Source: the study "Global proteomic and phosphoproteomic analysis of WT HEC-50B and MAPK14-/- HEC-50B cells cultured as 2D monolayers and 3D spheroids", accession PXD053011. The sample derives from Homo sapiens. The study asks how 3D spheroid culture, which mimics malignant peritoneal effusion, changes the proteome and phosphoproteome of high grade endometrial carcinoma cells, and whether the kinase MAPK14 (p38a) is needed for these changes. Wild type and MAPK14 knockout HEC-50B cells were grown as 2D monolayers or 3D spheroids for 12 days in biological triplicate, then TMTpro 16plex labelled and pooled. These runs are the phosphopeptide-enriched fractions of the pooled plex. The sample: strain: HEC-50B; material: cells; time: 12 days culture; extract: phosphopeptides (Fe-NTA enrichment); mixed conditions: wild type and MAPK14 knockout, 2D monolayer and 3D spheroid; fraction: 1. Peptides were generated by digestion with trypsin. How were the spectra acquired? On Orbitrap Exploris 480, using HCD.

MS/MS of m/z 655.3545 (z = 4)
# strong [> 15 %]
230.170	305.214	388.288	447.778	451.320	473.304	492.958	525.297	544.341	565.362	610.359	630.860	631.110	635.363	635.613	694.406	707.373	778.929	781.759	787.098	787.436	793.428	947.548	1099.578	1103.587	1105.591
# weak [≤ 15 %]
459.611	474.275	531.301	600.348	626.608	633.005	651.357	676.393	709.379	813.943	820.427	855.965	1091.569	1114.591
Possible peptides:
- [TMTpro]-PAAPPRPLDRES[Phospho]PGVENK[TMTpro] (prob. 0.90)
Mods: a TMTpro tag on the N-terminus, phosphorylation on S12 and a TMTpro tag on K18; Precursor mass error: +0.6 ppm; Backbone bonds with an ion: 8 of 17; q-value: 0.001; Source protein: B-cell CLL/lymphoma 9 protein (BCL9, O00512); Observed mass: 2617.389 Da; Stretches of unproven order: P1-A2, P4-R6, P7-D9, R10-S12, P13-V15
Peaks accounted for:
intact tag: 305.214
b6++: 447.778
y1: 451.320
b2: 473.304
y6++: 474.275
b3: 544.341
y2: 565.362
b9++: 610.359
precursor-H3PO4++++: 630.860
precursor-H3PO4++++ M+1: 631.110
y9-H3PO4++: 651.357
y3-H2O: 676.393
y3: 694.406
b12-H3PO4++: 787.436
y12-H3PO4++: 813.943
y6: 947.548